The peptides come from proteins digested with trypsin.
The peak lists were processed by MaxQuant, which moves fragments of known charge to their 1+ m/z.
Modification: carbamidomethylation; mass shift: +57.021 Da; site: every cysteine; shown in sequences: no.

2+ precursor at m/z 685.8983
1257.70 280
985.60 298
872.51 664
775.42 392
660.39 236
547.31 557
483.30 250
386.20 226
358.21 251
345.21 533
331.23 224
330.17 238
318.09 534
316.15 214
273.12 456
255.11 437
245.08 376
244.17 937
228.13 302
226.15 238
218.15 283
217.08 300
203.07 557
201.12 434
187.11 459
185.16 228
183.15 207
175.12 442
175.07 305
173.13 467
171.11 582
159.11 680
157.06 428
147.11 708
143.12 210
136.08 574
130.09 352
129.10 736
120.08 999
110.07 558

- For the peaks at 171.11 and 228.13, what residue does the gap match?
  The residue matching the gap of 57.02 is glycine (G), residue mass 57.02.

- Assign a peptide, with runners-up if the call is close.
  - IGGSALSDLVLTPK - 0.99

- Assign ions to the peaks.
  147.11,y1
244.17,y2
345.21,y3
872.51,y8
985.60,y9
1257.70,y13
171.11,b2
228.13,b3
386.20,b5
129.10,y1-18
130.09,y1-17
226.15,y2-18
143.12,a2
358.21,a5
273.12,internal GGSA
316.15,internal LSD

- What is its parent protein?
  SFRICE_009065 (SFRICE_009065, A0A2H1V341, Spodoptera frugiperda), residues 943 to 956; the same sequence is also encoded elsewhere (other genes: 2).

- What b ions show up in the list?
  b2, b3 and b5.